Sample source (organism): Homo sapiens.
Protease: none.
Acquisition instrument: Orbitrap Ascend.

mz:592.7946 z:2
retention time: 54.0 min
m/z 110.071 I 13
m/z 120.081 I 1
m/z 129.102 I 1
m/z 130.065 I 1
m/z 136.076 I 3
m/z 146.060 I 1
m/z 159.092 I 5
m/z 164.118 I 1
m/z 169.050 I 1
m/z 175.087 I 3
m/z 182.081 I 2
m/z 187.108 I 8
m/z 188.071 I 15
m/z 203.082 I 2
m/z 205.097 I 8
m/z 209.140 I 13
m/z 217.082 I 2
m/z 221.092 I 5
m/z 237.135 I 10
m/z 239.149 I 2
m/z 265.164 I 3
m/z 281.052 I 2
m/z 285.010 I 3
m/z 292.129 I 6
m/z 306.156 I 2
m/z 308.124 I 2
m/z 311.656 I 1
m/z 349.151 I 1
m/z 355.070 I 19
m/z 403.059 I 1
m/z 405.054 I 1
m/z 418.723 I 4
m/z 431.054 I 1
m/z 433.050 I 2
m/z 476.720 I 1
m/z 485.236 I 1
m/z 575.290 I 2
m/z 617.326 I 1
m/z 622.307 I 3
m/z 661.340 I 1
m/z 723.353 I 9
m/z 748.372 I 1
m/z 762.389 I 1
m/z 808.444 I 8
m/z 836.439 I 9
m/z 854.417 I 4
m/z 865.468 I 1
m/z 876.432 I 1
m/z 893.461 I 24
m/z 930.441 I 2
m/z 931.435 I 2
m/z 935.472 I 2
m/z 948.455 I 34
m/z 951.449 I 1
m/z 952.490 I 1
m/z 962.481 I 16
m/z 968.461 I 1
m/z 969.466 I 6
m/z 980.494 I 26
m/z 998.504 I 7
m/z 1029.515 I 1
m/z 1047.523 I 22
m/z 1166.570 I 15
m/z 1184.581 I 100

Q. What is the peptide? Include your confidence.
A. HVNRDTLGSW [near certain]

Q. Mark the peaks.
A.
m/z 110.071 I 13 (imm(H))
m/z 120.081 I 1 (?)
m/z 129.102 I 1 (?)
m/z 130.065 I 1 (?)
m/z 136.076 I 3 (?)
m/z 146.060 I 1 (?)
m/z 159.092 I 5 (imm(W))
m/z 164.118 I 1 (?)
m/z 169.050 I 1 (?)
m/z 175.087 I 3 (?)
m/z 182.081 I 2 (?)
m/z 187.108 I 8 (?)
m/z 188.071 I 15 (?)
m/z 203.082 I 2 (?)
m/z 205.097 I 8 (y1)
m/z 209.140 I 13 (a2)
m/z 217.082 I 2 (int DT)
m/z 221.092 I 5 (?)
m/z 237.135 I 10 (b2)
m/z 239.149 I 2 (?)
m/z 265.164 I 3 (?)
m/z 281.052 I 2 (?)
m/z 285.010 I 3 (?)
m/z 292.129 I 6 (y2)
m/z 306.156 I 2 (?)
m/z 308.124 I 2 (?)
m/z 311.656 I 1 (b5^2)
m/z 349.151 I 1 (y3)
m/z 355.070 I 19 (?)
m/z 403.059 I 1 (?)
m/z 405.054 I 1 (?)
m/z 418.723 I 4 (b7^2)
m/z 431.054 I 1 (?)
m/z 433.050 I 2 (?)
m/z 476.720 I 1 (?)
m/z 485.236 I 1 (?)
m/z 575.290 I 2 (?)
m/z 617.326 I 1 (?)
m/z 622.307 I 3 (b5)
m/z 661.340 I 1 (?)
m/z 723.353 I 9 (b6)
m/z 748.372 I 1 (?)
m/z 762.389 I 1 (?)
m/z 808.444 I 8 (a7)
m/z 836.439 I 9 (b7)
m/z 854.417 I 4 (?)
m/z 865.468 I 1 (a8)
m/z 876.432 I 1 (b8-NH3)
m/z 893.461 I 24 (b8)
m/z 930.441 I 2 (y8-H2O)
m/z 931.435 I 2 (y8-NH3)
m/z 935.472 I 2 (?)
m/z 948.455 I 34 (y8)
m/z 951.449 I 1 (?)
m/z 952.490 I 1 (a9)
m/z 962.481 I 16 (b9-H2O)
m/z 968.461 I 1 (?)
m/z 969.466 I 6 (?)
m/z 980.494 I 26 (b9)
m/z 998.504 I 7 (?)
m/z 1029.515 I 1 (y9-H2O)
m/z 1047.523 I 22 (y9)
m/z 1166.570 I 15 (?)
m/z 1184.581 I 100 (parent)

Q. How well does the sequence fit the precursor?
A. Calculation gives m/z 592.7940, hence an error of +1.0 ppm.